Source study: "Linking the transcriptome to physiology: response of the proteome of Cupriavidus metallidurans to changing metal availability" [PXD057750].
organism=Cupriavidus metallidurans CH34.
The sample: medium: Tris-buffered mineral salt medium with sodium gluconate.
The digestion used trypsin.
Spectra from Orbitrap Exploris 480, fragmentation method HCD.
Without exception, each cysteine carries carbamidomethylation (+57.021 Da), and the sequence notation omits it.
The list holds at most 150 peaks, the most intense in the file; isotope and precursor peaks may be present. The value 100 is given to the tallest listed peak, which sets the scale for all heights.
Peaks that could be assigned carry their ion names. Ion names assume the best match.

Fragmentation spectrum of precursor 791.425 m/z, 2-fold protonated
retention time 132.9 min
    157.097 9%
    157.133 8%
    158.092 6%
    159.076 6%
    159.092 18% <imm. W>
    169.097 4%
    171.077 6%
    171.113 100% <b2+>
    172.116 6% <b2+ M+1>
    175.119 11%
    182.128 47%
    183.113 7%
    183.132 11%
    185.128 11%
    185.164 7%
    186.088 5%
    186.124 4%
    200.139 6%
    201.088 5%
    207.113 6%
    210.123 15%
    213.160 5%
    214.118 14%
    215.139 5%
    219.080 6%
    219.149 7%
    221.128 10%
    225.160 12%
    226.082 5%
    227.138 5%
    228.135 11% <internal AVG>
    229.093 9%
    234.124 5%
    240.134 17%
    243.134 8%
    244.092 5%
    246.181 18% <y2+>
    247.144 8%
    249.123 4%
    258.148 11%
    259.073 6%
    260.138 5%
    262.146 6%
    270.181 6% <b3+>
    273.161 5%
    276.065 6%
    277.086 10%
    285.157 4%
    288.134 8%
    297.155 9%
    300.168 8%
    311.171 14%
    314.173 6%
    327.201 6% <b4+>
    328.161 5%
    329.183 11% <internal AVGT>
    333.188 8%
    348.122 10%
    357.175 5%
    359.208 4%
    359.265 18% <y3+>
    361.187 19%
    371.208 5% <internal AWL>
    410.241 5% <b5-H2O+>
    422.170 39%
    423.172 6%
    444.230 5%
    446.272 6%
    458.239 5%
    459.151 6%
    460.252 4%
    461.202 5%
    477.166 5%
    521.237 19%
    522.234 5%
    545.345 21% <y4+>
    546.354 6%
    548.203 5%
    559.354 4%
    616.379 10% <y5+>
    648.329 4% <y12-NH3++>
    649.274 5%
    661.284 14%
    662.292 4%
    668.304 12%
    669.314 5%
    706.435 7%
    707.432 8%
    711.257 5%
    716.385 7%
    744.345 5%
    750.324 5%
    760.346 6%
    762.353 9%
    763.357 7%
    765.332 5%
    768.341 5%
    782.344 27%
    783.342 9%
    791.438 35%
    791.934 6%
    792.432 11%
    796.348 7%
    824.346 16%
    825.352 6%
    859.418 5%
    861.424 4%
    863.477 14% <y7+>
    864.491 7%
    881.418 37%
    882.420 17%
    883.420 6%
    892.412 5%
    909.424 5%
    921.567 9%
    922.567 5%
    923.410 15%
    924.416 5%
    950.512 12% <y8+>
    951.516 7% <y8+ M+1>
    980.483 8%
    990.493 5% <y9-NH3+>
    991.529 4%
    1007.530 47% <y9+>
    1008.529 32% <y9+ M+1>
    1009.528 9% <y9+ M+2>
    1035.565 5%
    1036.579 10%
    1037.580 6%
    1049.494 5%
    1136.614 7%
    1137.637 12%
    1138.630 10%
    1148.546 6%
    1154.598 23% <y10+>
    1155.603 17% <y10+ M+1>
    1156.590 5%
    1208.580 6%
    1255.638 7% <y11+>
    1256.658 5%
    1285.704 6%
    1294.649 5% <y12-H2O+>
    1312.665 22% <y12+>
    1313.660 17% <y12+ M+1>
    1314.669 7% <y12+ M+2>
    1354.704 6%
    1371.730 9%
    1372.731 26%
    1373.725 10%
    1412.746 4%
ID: VAVGTFGSGW[+3.9949]AWLVK
Assignment confidence: fairly high, 85%
Modified residues: oxidation to kynurenine on W10; Monoisotopic mass: 1580.8351 Da; Intensity explained: 30%; Bonds covered: 11 of 14; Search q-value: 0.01; Protein match: Superoxide dismutase (sodB, Q1LR01); Location: 114-128; Neutral mass: 1580.835 Da